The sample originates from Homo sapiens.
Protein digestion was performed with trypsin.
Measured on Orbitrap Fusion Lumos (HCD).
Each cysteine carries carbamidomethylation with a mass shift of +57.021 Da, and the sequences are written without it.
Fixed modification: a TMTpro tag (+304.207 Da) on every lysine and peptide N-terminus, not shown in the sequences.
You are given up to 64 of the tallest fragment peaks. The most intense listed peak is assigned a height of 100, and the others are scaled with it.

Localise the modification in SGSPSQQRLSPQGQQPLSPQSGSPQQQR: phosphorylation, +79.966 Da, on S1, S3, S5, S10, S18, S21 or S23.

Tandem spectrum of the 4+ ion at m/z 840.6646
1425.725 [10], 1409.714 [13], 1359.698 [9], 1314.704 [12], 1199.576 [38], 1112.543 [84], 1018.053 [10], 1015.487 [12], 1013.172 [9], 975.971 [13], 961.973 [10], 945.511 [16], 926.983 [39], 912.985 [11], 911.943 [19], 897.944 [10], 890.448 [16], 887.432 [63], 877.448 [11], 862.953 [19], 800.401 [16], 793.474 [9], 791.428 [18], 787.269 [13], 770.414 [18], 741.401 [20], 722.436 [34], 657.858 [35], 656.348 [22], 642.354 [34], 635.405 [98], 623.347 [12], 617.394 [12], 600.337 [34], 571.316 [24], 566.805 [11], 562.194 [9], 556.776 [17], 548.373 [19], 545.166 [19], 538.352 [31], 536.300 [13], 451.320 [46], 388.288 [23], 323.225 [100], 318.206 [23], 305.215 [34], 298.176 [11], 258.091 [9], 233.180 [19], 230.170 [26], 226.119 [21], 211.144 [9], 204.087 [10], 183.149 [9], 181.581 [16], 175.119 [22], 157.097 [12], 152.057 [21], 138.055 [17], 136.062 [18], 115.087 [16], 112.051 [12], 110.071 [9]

The modified site is S10, giving SGSPSQQRLS(ph)PQGQQPLSPQSGSPQQQR. When tested against b8++ at 566.805 and b9++ at 623.347, the placement at S10 holds and the placement at S5 does not. The modification must be on S10, not on S3, to fit b3 at 536.300, b8++ at 566.805 and b9++ at 623.347. b14++ at 911.943, b15++ at 975.971 and y11 at 1199.576 can be explained by S10 but not by S18.

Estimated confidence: good, 95%
Assignments: [(175.119, "y1"), (298.176, "internal PLS"), (305.215, "cleaved tag"), (536.300, "b3"), (556.776, "y10++"), (566.805, "b8++"), (623.347, "b9++"), (656.348, "y5"), (657.858, "b10-H3PO4++"), (770.414, "b12-H3PO4++"), (800.401, "y7"), (862.953, "b14-H3PO4++"), (887.432, "y8"), (911.943, "b14++"), (926.983, "b15-H3PO4++"), (975.971, "b15++"), (1015.487, "y9"), (1112.543, "y10"), (1199.576, "y11"), (1314.704, "b10-H3PO4"), (1409.714, "y13")]